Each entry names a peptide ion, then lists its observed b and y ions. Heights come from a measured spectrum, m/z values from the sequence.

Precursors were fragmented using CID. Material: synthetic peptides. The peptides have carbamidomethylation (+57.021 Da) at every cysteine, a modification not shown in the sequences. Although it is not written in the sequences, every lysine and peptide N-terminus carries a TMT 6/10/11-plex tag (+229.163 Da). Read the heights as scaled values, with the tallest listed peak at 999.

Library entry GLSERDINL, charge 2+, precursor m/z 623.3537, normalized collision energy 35
246.145 22 y2
287.192 44 b1
386.729 89 b5 2+
400.276 67 b2
444.243 755 b6 2+
487.308 67 b3
500.785 89 b7 2+
557.806 999 b8 2+
616.350 133 b4
630.357 89 y5
846.432 67 y7
887.478 22 b6
959.516 44 y8

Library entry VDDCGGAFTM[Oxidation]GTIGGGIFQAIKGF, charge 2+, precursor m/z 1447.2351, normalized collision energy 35
444.266 120 b2
559.292 410 b3
580.366 260 y3
693.450 100 y4
719.323 60 b4
764.487 240 y5
776.345 100 b5
797.961 60 y14 2+
833.366 200 b6
871.479 200 y15 2+
892.545 140 y6
904.403 400 b7
922.003 90 y16 2+
995.537 90 y17 2+
1031.056 120 y18 2+
1039.614 380 y7
1051.472 260 b8
1059.566 120 y19 2+
1088.077 150 y20 2+
1152.519 390 b9
1209.719 320 y9
1225.606 340 y22 2+
1266.741 320 y10
1283.119 150 y23 2+
1299.555 260 b10
1323.762 999 y11
1336.185 869 b22 2+
1356.576 120 b11
1364.696 460 b23 2+
1436.846 100 y12
1457.624 120 b12
1537.894 140 y13
1570.708 250 b13
1594.915 390 y14
1627.729 190 b14
1684.751 100 b15
1741.772 110 b16
1842.999 110 y16
1854.856 160 b17
1990.067 120 y17

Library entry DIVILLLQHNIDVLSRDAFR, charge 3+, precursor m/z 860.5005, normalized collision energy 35
322.187 30 y2
345.197 110 b1
376.196 270 y6 2+
393.224 260 y3
432.738 20 y7 2+
458.281 140 b2
482.272 410 y8 2+
508.251 60 y4
539.786 40 y9 2+
557.350 230 b3
596.328 50 y10 2+
637.905 120 b9 2+
653.349 40 y11 2+
664.353 80 y5
670.434 280 b4
694.927 210 b10 2+
721.879 90 y12 2+
751.385 160 y6
783.518 360 b5
808.982 490 b12 2+
842.450 999 y14 2+
864.469 10 y7
896.602 350 b6
898.992 110 y15 2+
915.059 70 b14 2+
955.534 130 y16 2+
958.575 50 b15 2+
963.537 170 y8
1009.686 140 b7
1012.076 310 y17 2+
1036.625 130 b16 2+
1061.610 330 y18 2+
1078.564 40 y9
1094.139 759 b17 2+
1118.152 140 y19 2+
1129.657 90 b18 2+
1137.745 150 b8
1191.648 10 y10
1203.191 360 b19 2+
1305.691 10 y11
1442.750 20 y12
1501.930 30 b11
1616.957 80 b12